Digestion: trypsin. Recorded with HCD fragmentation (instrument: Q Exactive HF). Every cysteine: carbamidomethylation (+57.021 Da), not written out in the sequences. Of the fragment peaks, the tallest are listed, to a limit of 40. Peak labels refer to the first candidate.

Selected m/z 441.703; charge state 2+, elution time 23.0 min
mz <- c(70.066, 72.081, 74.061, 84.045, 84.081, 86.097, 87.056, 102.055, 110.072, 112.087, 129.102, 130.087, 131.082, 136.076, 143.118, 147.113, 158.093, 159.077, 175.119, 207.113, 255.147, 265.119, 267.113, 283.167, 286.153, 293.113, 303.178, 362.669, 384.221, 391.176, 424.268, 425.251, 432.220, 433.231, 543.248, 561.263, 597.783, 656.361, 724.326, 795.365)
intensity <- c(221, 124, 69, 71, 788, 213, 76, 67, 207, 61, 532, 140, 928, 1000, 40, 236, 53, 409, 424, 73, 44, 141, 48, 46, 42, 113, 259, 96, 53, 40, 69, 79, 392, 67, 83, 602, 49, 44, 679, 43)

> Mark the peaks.
| m/z | ion |
|---|---|
| 175.119 | y1 |
| 303.178 | y2 |
| 432.220 | y3 |
| 561.263 | y4 |
| 724.326 | y5 |
| 362.669 | y5(2+) |
| 795.365 | y6 |
| 159.077 | b2 |
| 158.093 | y1-17 |
| 286.153 | y2-17 |
| 543.248 | y4-18 |
| 131.082 | a2 |
| 265.119 | internal YE-28 |
| 293.113 | internal YE |
| 84.045 | imm. E-18 |
| 102.055 | imm. E |
| 112.087 | imm. R-17 |
| 136.076 | imm. Y |

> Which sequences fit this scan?
#1 SAYEEQR (prob. 99%)

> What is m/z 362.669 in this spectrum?
The peak at m/z 362.669 is y5(2+): the last 5 residues (YEEQR), charge 2+.